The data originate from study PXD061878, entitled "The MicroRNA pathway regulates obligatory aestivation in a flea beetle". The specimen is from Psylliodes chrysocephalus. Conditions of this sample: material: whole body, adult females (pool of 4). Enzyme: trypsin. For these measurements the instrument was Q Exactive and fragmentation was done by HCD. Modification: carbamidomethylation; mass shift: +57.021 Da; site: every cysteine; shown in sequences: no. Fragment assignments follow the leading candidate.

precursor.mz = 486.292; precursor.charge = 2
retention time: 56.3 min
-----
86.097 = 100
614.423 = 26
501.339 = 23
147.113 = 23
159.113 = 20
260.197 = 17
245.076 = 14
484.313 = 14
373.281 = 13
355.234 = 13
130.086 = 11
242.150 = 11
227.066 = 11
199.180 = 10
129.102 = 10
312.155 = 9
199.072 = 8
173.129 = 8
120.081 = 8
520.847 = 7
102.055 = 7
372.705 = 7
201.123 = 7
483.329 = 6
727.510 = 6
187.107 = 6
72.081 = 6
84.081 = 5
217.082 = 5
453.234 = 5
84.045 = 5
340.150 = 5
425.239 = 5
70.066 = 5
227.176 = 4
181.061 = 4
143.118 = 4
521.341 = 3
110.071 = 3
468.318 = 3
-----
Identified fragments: y1+ = 147.113; y2+ = 260.197; y3+ = 373.281; y4+ = 501.339; y5+ = 614.423; y6+ = 727.510; b2+ = 245.076; y1-H2O+ = 129.102; y1-NH3+ = 130.086; y4-H2O+ = 483.329; y4-NH3+ = 484.313; b2-H2O+ = 227.066; b3-H2O+ = 340.150; b4-H2O+ = 453.234; a1+ = 102.055; a2+ = 217.082; II-CO internal = 199.180; II internal = 227.176; IQ internal = 242.150; IIQ internal = 355.234; IIQL internal = 468.318; imm. E-H2O = 84.045; imm. K-NH3 = 84.081; imm. L/I = 86.097
Match: EDIIQLLK
Assignment confidence: confident
Modified residues: none
Theoretical neutral mass: 970.5699 Da
Backbone bonds with an ion: 6 of 7
Source protein: Transferrin-like domain-containing protein (PSYICH_LOCUS2989, A0A9P0G9J0)
Protein positions: 626-633
Organism: Psylliodes chrysocephalus
Order taken from the database: E1-D2